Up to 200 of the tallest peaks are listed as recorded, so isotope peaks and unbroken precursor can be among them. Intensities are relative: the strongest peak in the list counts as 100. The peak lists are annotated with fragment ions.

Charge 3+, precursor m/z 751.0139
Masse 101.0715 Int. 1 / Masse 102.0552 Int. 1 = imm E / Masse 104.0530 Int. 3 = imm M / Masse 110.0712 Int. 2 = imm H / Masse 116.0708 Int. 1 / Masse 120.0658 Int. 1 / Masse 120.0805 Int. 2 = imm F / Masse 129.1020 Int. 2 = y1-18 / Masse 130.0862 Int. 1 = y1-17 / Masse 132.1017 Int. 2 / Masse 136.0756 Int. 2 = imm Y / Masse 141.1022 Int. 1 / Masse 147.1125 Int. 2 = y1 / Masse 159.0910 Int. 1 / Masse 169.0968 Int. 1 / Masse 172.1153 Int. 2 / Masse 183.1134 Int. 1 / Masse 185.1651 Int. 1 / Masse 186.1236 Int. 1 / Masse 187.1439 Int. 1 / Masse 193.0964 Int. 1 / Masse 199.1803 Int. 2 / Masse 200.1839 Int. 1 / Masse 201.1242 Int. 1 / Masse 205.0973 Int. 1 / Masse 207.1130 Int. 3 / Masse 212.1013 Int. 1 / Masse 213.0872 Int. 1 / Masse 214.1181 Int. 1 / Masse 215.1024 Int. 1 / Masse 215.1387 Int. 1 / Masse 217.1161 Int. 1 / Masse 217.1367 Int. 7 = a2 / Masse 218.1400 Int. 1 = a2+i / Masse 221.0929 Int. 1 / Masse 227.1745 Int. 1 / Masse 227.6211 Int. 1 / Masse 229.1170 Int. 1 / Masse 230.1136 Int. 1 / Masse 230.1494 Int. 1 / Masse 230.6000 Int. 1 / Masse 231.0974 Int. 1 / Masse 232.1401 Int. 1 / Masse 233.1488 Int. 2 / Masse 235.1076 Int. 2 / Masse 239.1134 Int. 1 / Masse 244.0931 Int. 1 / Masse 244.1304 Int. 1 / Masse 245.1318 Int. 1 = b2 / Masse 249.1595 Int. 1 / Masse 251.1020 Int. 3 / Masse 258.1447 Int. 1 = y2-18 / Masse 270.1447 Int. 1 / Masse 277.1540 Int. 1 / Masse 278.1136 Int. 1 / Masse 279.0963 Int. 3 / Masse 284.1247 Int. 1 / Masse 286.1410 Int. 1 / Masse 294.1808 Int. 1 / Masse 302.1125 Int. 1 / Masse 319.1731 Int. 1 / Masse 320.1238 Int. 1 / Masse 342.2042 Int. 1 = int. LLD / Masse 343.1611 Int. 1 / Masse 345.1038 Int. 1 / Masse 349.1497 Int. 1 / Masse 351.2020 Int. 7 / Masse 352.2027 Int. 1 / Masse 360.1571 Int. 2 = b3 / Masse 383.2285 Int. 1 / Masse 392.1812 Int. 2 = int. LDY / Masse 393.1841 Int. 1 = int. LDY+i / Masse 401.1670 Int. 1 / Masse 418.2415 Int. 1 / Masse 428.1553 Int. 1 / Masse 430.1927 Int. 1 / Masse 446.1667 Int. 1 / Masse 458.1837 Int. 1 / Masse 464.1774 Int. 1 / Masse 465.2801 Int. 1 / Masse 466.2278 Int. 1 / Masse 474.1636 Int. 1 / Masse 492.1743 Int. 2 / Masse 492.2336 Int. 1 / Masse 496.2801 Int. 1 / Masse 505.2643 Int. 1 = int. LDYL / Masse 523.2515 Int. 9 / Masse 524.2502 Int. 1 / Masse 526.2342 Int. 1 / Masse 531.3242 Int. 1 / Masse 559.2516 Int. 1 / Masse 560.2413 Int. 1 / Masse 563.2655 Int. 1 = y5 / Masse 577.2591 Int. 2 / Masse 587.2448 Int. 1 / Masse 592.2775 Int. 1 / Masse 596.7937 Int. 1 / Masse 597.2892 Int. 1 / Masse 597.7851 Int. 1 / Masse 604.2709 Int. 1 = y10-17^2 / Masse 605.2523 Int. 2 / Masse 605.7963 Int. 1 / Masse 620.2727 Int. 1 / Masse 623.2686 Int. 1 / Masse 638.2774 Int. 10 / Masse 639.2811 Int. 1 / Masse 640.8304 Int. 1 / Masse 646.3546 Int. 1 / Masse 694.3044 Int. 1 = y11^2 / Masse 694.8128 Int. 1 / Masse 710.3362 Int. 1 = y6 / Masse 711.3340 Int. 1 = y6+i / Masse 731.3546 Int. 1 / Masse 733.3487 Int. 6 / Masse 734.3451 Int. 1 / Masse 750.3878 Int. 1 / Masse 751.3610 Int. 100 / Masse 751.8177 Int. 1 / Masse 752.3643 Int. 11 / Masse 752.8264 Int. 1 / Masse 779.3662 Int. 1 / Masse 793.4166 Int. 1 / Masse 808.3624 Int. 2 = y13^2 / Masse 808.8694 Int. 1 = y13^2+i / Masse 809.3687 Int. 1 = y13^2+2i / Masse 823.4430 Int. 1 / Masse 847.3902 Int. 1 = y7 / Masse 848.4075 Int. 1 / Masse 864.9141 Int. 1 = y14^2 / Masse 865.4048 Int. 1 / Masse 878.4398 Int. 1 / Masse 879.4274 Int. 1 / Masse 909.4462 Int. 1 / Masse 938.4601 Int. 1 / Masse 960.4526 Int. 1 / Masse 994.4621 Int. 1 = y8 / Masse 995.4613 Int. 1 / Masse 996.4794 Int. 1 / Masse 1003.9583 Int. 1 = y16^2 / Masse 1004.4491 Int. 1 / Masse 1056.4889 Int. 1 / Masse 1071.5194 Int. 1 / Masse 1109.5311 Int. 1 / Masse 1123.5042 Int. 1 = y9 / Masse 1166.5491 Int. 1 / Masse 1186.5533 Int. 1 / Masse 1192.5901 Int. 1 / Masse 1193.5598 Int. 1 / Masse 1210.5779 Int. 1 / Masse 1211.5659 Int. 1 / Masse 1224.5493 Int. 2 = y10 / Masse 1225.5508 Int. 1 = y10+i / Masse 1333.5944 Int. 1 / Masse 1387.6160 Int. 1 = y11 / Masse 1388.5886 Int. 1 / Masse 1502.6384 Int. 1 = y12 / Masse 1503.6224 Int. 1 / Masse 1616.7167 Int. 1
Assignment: MLDYLLDYTEFHFSAEEK
How sure: almost certain
Mods: none; Molecular formula: C104H147N21O33S; Precursor error: +0.3 ppm; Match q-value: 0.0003

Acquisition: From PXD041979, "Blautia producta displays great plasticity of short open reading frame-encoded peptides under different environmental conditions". Organism(s): Blautia producta ATCC 27340 = DSM 2950. Conditions of this sample: strain: DSM 2950; genome: CP039126; material: cells; time: exponential phase; medium: YCFA; extract: low-molecular-weight fraction, basic depletion (ACN/TEAB). The peptides come from proteins digested with trypsin. Fragmentation was done with HCD.